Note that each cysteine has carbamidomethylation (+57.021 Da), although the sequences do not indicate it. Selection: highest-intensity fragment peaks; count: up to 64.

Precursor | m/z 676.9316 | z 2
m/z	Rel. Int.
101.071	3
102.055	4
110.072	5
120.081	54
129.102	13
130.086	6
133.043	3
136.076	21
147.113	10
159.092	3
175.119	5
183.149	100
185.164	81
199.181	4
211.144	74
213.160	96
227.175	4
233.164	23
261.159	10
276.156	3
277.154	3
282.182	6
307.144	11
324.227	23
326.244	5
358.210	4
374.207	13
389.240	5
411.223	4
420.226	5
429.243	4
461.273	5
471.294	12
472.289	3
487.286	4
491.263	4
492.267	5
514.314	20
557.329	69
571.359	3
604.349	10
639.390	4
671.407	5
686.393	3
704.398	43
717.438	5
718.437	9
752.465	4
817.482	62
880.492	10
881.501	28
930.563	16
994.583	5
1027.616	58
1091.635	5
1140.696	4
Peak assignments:
  147.113 y1 +K
  276.156 y2 +E
  389.240 y3 +L
  557.329 y5 +PA
  704.398 y6 +F
  817.482 y7 +I
  930.563 y8 +I
  1027.616 y9 +P
  514.314 y9²⁺
  1140.696 y10 +L
  213.160 b2 +VI
  326.244 b3 +L
  129.102 y1-H2O
  130.086 y1-NH3
  686.393 y6-H2O
  185.164 a2
  183.149 LP-CO internal
  199.181 IL-CO internal
  211.144 LP internal
  227.175 IL internal
  233.164 IF-CO internal
  261.159 IF internal
  282.182 PAL internal
  324.227 ILP internal
  358.210 IFP internal
  411.223 PALE internal
  471.294 PIIF internal
  639.390 PIIFPA internal
  102.055 imm(E)
  120.081 imm(F)
Assignment: VILPIIFPALEK
How sure: 99%
Close rivals: none in contention
Modified residues: none; Calculated mass: 1351.8479 Da; Bond coverage: 9 of 11; Observed mass: 1351.849 Da

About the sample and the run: The peptides come from proteins digested with trypsin. The instrument used was Q Exactive.